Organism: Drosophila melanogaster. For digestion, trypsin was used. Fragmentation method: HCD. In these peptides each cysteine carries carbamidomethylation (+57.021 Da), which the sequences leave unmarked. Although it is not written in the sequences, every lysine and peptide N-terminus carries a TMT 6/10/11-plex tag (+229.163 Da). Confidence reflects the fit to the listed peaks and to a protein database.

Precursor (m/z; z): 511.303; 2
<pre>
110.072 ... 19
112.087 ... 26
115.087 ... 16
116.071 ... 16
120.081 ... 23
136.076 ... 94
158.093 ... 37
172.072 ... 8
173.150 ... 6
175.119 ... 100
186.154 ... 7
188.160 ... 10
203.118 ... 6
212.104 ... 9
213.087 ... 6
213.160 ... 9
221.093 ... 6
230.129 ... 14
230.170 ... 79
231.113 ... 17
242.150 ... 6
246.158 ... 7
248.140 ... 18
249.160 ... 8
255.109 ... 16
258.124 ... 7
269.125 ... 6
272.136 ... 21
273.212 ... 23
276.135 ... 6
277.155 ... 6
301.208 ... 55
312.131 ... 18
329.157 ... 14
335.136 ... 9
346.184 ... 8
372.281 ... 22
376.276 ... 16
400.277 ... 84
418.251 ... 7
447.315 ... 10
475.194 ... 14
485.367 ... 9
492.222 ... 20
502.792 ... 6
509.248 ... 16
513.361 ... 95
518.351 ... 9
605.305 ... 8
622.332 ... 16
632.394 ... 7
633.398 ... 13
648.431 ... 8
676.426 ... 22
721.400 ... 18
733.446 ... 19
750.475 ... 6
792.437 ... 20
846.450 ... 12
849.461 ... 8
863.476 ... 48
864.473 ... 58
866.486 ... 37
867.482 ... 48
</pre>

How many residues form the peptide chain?
Peptide length = 7 residues.

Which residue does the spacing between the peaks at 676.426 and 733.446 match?
The spacing of 57.020 matches glycine (G), whose residue mass is 57.021.

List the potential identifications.
1. AVLYGNR (0.99)

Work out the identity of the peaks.
175.119: y1 | 346.184: y3 | 509.248: y4 | 622.332: y5 | 721.400: y6 | 301.208: b1 | 400.277: b2 | 513.361: b3 | 676.426: b4 | 733.446: b5 | 158.093: y1-NH3 | 272.136: y2-NH3 | 329.157: y3-NH3 | 492.222: y4-NH3 | 605.305: y5-NH3 | 273.212: a1 | 372.281: a2 | 485.367: a3 | 648.431: a4 | 502.792: parent-NH3^2 | 172.072: int GN | 213.160: int VL | 221.093: int YG | 249.160: int LY-CO | 277.155: int LY | 335.136: int YGN | 112.087: imm(R-NH3) | 136.076: imm(Y) | 230.170: cleaved tag

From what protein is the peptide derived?
Tetratricopeptide repeat protein 1 (Ttc1, Q9VEV3), residues 133 to 139.